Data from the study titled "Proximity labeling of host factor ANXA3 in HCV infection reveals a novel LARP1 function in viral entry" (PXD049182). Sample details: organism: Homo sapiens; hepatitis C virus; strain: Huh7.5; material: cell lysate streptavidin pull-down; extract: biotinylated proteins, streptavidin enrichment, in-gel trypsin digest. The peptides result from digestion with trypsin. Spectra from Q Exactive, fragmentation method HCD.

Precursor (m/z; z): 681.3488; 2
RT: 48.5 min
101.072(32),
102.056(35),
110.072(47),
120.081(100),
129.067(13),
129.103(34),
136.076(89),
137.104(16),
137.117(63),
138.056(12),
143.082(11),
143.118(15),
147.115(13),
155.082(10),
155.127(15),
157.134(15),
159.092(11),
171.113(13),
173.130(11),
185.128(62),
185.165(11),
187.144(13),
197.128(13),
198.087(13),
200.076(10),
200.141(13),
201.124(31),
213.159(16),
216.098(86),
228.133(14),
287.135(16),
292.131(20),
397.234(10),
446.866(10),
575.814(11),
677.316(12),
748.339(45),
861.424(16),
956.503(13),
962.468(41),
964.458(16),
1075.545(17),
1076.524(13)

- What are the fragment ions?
  y1 185.13 | y5 677.32 | y6 748.34 | y7 861.42 | y8 962.47 | y9 1075.55 | b2 216.10 | b3 287.14 | b2-18 198.09 | imm Q 101.07 | imm F 120.08

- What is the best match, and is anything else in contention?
  NTALTLAC[+57.0215]FQGR[+10.0083] - 0.99

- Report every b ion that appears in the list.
  b2 and b3.

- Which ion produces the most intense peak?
  m/z 120.081 corresponds to imm F, i.e. the immonium ion of phenylalanine.

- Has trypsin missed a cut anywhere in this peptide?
  No missed sites.

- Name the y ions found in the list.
  y1, y5, y6, y7, y8 and y9.